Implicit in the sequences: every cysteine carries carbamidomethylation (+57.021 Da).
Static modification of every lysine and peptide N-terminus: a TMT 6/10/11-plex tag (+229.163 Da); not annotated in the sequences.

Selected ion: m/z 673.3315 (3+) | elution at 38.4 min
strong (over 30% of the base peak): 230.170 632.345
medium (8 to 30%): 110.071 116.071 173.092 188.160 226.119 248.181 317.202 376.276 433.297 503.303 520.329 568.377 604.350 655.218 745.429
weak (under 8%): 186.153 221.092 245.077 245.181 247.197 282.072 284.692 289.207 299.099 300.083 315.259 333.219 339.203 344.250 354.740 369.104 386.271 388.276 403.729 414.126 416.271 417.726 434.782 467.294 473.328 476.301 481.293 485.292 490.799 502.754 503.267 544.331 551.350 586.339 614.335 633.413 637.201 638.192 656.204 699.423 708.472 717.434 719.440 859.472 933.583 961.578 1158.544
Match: SVSEINS(ph)DDELSGK
ID confidence: 99%
Modifications: phosphorylation on S7
Molecular formula: C75[13C]8H139N18[15N]2O35P
Calculated monoisotopic mass: 2016.9658 Da
Explained intensity: 54%
Backbone bonds with an ion: 10 of 13
Protein match: TATA element modulatory factor (TMF1, P82094)
Location: 338-351
Order not shown by the fragments: S7-E10
Fragment annotation:
| m/z | ion |
|---|---|
| 376.276 | y1 |
| 433.297 | y2 |
| 520.329 | y3 |
| 633.413 | y4 |
| 317.202 | b1 |
| 416.271 | b2 |
| 503.303 | b3 |
| 632.345 | b4 |
| 745.429 | b5 |
| 859.472 | b6 |
| 485.292 | b3-H2O |
| 614.335 | b4-H2O |
| 1158.544 | b9-H3PO4 |
| 289.207 | a1 |
| 388.276 | a2 |
| 604.350 | a4 |
| 717.434 | a5 |
| 230.170 | tag ion |

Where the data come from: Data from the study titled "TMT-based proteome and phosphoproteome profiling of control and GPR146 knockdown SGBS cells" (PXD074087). Origin (species): Homo sapiens. The study asks how the orphan receptor GPR146 shapes protein abundance and phosphorylation signalling in human SGBS preadipocytes. Control and GPR146 knockdown cells (three replicates each) were multiplexed with TMT6plex and analysed as total proteome input and as TiO2-enriched phosphopeptides, each fractionated by high-pH reversed phase. Sample details: strain: SGBS; material: preadipocyte cells; extract: TiO2-enriched phosphopeptides; multiplexed conditions: control and GPR146 knockdown, 3 replicates each. Proteins were digested with trypsin. The spectra come from Orbitrap Fusion Lumos, and fragmentation was by HCD.